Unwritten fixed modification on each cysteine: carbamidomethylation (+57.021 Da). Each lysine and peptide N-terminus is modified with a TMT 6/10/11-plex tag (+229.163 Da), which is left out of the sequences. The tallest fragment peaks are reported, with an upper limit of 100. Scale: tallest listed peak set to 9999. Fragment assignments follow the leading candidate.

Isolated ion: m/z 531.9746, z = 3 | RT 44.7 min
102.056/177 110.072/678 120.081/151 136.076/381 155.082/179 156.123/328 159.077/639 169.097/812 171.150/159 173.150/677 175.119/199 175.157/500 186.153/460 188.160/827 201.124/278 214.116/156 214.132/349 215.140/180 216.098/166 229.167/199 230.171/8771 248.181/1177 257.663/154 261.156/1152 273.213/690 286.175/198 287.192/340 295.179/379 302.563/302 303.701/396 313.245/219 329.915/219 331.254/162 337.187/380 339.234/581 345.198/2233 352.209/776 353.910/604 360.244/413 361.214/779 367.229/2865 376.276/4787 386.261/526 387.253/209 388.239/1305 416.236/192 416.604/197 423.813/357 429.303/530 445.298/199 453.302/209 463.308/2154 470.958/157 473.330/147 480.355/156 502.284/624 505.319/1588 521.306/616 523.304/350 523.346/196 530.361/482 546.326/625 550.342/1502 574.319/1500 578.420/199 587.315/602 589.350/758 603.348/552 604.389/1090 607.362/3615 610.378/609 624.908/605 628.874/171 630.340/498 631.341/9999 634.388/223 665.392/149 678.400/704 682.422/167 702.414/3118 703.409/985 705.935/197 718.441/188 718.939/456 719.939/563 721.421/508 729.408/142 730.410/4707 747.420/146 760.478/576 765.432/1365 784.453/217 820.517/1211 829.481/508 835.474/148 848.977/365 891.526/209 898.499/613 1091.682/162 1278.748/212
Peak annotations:
* 159.08 = SA internal
* 216.10 = SAG internal
* 230.17 = tag ion
* 286.18 = VVS internal
* 287.19 = b1
* 295.18 = y4-H2O²⁺
* 360.24 = a2
* 376.28 = y1
* 388.24 = b2
* 445.30 = y2-H2O
* 463.31 = y2
* 502.28 = y9-NH3²⁺
* 546.33 = a3
* 550.34 = y3
* 574.32 = b3
* 589.35 = y4-H2O
* 603.35 = a4
* 607.36 = y4
* 631.34 = b4
* 678.40 = y5
* 702.41 = a5
* 730.41 = b5
* 747.42 = y6-H2O
* 765.43 = y6
* 829.48 = b6
* 898.50 = b7-H2O
ID: GTWGVVSAGSSK
Confidence in the match: secure
Formula: C65[13C]8H118N16[15N]2O21
Calculated mass: 1592.8928 Da
Explained intensity: 58%
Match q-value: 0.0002
Protein's organism: Mus musculus
Neutral mass: 1592.902 Da
Stretches of unproven order: none

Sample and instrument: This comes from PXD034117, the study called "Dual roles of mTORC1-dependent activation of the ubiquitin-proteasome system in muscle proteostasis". The sample was prepared from Mus musculus. Experimental condition: material: skeletal muscle. For digestion, trypsin was used. Data were collected on Q Exactive HF.